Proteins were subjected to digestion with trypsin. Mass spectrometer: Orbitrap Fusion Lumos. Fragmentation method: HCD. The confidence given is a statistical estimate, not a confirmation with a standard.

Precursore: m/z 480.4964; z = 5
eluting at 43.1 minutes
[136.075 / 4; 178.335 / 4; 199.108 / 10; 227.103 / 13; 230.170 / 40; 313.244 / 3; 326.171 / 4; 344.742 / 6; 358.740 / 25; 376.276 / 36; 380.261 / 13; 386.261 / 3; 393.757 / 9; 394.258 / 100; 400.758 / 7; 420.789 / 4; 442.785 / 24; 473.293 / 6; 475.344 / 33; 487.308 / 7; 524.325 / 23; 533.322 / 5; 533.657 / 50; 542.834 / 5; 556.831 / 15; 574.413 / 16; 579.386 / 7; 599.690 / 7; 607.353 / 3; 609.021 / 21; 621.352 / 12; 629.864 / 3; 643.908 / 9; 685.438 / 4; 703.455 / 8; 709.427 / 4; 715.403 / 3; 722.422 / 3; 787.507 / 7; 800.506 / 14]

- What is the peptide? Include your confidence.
    [TMT6plex]-K[TMT6plex]EAPPMEK[TMT6plex]PEVVK[TMT6plex]: 0.99

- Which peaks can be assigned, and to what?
  199.11: int(PE-CO)
227.10: int(PE)
230.17: cleaved tag
326.17: int(PEV)
358.74: b2++
376.28: y1
394.26: b3++
400.76: y5++
442.79: b4++
473.29: y8+++
475.34: y2
487.31: int(EK[TMT6plex])
533.66: b8+++
556.83: b6++
574.41: y3
579.39: y6++
609.02: b10+++
621.35: b7++
643.91: y7++
703.46: y4
709.43: y8++
715.40: int(PMEK[TMT6plex])
787.51: b3
800.51: y5